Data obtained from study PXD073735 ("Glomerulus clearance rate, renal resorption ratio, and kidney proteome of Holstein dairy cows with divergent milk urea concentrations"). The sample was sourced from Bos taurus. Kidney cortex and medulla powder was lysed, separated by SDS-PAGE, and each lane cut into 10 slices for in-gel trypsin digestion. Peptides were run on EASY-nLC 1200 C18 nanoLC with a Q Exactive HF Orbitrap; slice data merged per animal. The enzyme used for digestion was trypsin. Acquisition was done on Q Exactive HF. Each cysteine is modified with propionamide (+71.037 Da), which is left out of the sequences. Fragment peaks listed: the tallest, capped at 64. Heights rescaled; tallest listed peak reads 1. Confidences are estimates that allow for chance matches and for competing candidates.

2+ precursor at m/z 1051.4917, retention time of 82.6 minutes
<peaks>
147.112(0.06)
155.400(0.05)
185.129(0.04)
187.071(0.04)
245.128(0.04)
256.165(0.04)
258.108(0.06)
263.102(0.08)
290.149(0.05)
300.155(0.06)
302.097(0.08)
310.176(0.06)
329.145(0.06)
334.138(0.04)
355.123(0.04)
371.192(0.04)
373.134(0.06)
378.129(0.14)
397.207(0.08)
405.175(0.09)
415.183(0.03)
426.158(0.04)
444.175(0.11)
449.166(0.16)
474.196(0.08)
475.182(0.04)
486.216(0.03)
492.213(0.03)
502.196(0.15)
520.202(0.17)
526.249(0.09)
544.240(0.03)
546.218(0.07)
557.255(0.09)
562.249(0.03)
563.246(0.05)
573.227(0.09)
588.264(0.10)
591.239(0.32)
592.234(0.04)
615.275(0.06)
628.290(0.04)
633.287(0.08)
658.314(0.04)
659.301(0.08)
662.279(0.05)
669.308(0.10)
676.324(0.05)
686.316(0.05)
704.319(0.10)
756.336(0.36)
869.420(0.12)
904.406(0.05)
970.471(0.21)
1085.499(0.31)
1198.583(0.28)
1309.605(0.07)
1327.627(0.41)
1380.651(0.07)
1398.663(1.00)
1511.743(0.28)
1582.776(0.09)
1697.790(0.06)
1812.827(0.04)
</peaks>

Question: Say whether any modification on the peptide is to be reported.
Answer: Modified: yes (methylation on E15).

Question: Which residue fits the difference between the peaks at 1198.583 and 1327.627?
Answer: It works out to 129.044, which fits glutamate (E) (residue mass 129.043).

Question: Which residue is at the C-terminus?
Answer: Lysine, i.e. K.

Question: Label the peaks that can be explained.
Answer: 147.112 = y_1 +K | 310.176 = y_2 +Y | 397.207 = y_3 +S | 526.249 = y_4 +E | 669.308 = y_5 +E(me) | 756.336 = y_6 +S | 869.420 = y_7 +L | 970.471 = y_8 +T | 1085.499 = y_9 +D | 1198.583 = y_10 +L | 1327.627 = y_11 +E | 1398.663 = y_12 +A | 1511.743 = y_13 +I | 1582.776 = y_14 +A | 1697.790 = y_15 +D | 1812.827 = y_16 +D | 290.149 = b_3 +AAF | 405.175 = b_4 +D | 520.202 = b_5 +D | 591.239 = b_6 +A | 704.319 = b_7 +I | 904.406 = b_9 +AE | 1309.605 = y_11-H2O | 1380.651 = y_12-H2O | 502.196 = b_5-H2O | 573.227 = b_6-H2O | 686.316 = b_7-H2O | 563.246 = a_6 | 676.324 = a_7 | 185.129 = int(AI) | 187.071 = int(DA) | 256.165 = int(AIA) | 263.102 = int(FD) | 300.155 = int(DAI) | 302.097 = int(DDA) | 334.138 = int(AFD) | 371.192 = int(DAIA) | 378.129 = int(FDD) | 415.183 = int(DDAI) | 449.166 = int(AFDD)

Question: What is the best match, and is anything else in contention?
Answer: AAFDDAIAELDTLSE(me)ESYK 0.85

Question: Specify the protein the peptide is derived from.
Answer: 14-3-3 protein epsilon (YWHAE, P62261), residues 197 to 215.

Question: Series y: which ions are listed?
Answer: y1, y2, y3, y4, y5, y6, y7, y8, y9, y10, y11, y12, y13, y14, y15 and y16.

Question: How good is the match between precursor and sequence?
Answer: The computed m/z is 1051.4942; the error is therefore -2.4 ppm.

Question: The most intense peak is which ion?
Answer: Assignment for m/z 1398.663: y_12, i.e. the last 12 residues (AELDTLSEESYK), charge 1+.